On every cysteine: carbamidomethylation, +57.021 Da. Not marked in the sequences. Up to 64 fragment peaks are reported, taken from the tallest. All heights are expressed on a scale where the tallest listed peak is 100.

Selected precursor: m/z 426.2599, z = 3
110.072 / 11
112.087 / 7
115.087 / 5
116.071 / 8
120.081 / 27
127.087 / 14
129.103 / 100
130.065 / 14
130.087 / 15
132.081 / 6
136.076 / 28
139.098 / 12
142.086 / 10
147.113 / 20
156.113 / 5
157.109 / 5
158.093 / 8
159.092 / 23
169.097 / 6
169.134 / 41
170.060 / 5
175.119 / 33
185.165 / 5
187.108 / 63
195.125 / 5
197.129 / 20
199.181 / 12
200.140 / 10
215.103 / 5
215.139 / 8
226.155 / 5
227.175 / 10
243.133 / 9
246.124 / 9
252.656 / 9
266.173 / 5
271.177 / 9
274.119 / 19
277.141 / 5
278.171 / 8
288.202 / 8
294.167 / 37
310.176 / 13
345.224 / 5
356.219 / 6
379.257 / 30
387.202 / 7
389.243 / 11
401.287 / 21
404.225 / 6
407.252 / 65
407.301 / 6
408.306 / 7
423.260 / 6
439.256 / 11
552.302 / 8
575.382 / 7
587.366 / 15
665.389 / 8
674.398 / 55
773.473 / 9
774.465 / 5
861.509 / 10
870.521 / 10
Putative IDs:
1) RHIPVSWLIR: 0.99
Modifications: none
Calculated mass: 1275.7564 Da
Explained intensity: 40%
Protein match: N-acylethanolamine-hydrolyzing acid amidase (NAAA, Q02083)
Organism: Homo sapiens
Precursor neutral mass: 1275.758 Da
Order not shown by the fragments: R1-H2
Fragment annotation: b3 407.252 | y5 674.398 | b2 294.167 | y1 175.119 | a3 379.257 | imm. W 159.092 | y3 401.287 | y4 587.366 | imm. H 110.072 | b3-H2O 389.243 | y7 870.521 | y6 773.473 | b4(2+) 252.656 | y2-NH3 271.177 | y2 288.202 | y1-NH3 158.093 | imm. R-NH3 112.087 | SWL internal 387.202 | b2-NH3 277.141 | a2 266.173 | y1-H2O 157.109 | b3-H2O(2+) 195.125

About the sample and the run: The sample originates from Homo sapiens. Conditions of this sample: material: peripheral blood mononuclear cells; treatment: inflammatory stimulation; extract: cytoplasmic protein fraction; method: Q Exactive, shotgun LC-MS/MS. Digestion was done with trypsin. Which fragmentation method? HCD.